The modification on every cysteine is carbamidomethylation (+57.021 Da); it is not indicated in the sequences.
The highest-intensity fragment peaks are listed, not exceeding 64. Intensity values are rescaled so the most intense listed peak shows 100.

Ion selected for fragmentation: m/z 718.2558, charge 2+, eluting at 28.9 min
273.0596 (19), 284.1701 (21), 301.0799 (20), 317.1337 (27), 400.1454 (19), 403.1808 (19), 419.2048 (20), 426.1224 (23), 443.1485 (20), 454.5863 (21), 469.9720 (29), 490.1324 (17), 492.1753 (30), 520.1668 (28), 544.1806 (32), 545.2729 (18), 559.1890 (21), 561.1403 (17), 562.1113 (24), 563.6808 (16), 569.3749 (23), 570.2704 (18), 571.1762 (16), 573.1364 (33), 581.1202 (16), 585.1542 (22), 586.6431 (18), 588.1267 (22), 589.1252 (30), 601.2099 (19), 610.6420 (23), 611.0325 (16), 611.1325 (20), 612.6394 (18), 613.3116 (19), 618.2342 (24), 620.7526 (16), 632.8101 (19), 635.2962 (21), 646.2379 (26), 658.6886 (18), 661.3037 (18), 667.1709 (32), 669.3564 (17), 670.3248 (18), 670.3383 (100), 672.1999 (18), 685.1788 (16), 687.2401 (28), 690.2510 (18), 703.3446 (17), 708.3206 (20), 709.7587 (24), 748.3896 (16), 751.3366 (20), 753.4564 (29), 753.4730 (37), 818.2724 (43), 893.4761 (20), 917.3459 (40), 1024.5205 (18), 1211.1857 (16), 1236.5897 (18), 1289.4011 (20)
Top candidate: GY[+79.9663]AFVMY[+79.9663]CHK
ID confidence: 0.90
Bonds covered: 5 of 9; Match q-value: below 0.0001; Stretches of unproven order: G1-F4, Y7-C8
Annotation: 273.0596 a2, 284.1701 y2, 618.2342 b5, 687.2401 y4, 818.2724 y5, 917.3459 y6, 1289.4011 b9

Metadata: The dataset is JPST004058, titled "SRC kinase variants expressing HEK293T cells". The sample comes from Homo sapiens. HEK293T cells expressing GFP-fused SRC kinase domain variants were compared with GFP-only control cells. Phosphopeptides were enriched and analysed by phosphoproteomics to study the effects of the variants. Sample conditions: strain: HEK293T; material: cell lysate; extract: TiO2 phosphopeptide enrichment. The proteins were cleaved with trypsin.